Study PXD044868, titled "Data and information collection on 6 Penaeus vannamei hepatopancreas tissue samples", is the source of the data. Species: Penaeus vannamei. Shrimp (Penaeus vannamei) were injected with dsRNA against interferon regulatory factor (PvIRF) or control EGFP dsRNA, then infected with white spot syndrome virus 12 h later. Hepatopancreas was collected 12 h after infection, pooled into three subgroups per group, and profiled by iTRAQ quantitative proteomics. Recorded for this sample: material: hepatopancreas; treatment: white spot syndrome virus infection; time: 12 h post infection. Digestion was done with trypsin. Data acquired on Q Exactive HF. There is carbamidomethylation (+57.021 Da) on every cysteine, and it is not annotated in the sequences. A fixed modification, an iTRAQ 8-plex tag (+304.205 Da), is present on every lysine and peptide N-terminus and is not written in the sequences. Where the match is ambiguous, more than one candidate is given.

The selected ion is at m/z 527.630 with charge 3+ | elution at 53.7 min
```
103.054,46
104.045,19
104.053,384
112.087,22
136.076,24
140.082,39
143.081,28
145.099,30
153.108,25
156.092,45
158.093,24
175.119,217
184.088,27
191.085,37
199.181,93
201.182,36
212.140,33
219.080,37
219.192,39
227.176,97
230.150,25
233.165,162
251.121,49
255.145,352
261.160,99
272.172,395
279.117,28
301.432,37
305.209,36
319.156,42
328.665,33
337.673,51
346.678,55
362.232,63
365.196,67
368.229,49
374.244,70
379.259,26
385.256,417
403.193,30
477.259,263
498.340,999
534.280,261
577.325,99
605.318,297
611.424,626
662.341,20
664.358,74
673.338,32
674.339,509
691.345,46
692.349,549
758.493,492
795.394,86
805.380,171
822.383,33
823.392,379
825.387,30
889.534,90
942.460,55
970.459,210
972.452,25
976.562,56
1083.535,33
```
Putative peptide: GDGASMFILLPR (0.99)
Monoisotopic mass: 1579.8699 Da | Matched intensity: 89% | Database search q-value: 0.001 | Order not shown by the fragments: none
Marked peaks: 104.053 imm M | 112.087 imm R-NH3 | 158.093 y1-NH3 | 175.119 y1 | 191.085 internal SM-CO | 199.181 internal IL-CO | 219.080 internal SM | 227.176 internal IL | 233.165 internal FI-CO | 251.121 internal MF-CO | 255.145 y2-NH3 | 261.160 internal FI | 272.172 y2 | 279.117 internal MF | 362.232 b1 | 368.229 y3-NH3 | 374.244 internal FIL | 385.256 y3 | 477.259 b2 | 498.340 y4 | 534.280 b3 | 577.325 a4 | 605.318 b4 | 611.424 y5 | 664.358 a5 | 674.339 b5-H2O | 692.349 b5 | 758.493 y6 | 795.394 a6 | 805.380 b6-H2O | 823.392 b6 | 889.534 y7 | 942.460 a7 | 970.459 b7 | 976.562 y8 | 1083.535 b8